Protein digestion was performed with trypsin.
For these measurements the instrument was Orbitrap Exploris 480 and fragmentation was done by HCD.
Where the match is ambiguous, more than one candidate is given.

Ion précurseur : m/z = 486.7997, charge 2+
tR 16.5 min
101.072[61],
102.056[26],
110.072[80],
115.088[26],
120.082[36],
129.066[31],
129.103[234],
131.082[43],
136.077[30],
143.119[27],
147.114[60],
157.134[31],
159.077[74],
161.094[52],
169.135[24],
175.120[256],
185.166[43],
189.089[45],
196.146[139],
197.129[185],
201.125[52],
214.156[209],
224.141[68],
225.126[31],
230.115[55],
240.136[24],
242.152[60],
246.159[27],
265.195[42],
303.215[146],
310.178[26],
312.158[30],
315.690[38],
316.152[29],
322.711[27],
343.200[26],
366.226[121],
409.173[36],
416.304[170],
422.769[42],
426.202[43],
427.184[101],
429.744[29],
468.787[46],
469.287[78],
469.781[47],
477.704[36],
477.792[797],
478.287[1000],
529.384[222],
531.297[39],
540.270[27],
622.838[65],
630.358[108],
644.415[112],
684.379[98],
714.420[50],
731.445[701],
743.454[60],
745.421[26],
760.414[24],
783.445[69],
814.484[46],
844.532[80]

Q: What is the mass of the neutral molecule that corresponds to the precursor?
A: 971.585 Da, obtained as 2 × (m/z − 1.00728).

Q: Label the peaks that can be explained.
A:
175.120 y1
303.215 y2
416.304 y3
529.384 y4
265.195 y4 2+
644.415 y5
322.711 y5 2+
731.445 y6
366.226 y6 2+
844.532 y7
422.769 y7 2+
242.152 b2
714.420 y6-NH3
224.141 b2-H2O
225.126 b2-NH3
312.158 b3-NH3
426.202 b4-H2O
427.184 b4-NH3
540.270 b5-NH3
101.072 a1
214.156 a2
477.792 parent-H2O 2+
478.287 parent-NH3 2+
201.125 LS internal
316.152 LSD internal

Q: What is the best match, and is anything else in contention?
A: QLSDLIKR
Match confidence: very high
Alternative assignments: nothing close
Looks chimeric with: SAALVDIQR/2 at m/z 486.78, with b2 159.077, b3 230.115, b4 343.200, y5 630.358, y7 814.484